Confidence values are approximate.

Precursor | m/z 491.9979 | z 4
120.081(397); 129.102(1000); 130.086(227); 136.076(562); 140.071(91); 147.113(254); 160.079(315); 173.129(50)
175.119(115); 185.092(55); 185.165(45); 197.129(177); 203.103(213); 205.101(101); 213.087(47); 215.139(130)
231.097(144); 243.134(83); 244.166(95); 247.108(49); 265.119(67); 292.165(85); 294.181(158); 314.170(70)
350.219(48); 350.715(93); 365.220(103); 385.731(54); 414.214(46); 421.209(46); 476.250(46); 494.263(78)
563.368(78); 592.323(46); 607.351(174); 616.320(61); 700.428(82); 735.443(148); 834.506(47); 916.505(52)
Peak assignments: y1-H2O at 129.10, immonium Y at 136.08, immonium F at 120.08, y1 at 147.11, y1-NH3 at 130.09, int TE-CO at 203.10, y5 at 607.35, y2 at 294.18, y6 at 735.44, int TE at 231.10, int LE-CO at 215.14, y3 at 365.22, a2 at 205.10, int YK at 292.17, int LE at 243.13, y4 at 494.26, int LEA at 314.17, int TE-H2O at 213.09, y7 at 834.51, int EYK at 421.21, y10++ at 592.32, y4-H2O at 476.25
First choice: MTEYKEGEYVKLEAFK (0.99)
Modified residues: none
Precursor mass error: +1.2 ppm
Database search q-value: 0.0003
Protein: Peptide ABC transporter, peptide-binding protein OppA (oppA, Q73NT1)
Residues: 210-225
Protein's organism: Treponema denticola
Residues whose order the peaks leave open: M1-E6, G7-Y9

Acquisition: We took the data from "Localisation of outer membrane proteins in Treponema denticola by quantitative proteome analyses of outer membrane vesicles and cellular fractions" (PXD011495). Species of origin: Treponema denticola ATCC 35405. Protein digestion was performed with trypsin. Measured on Q Exactive (HCD).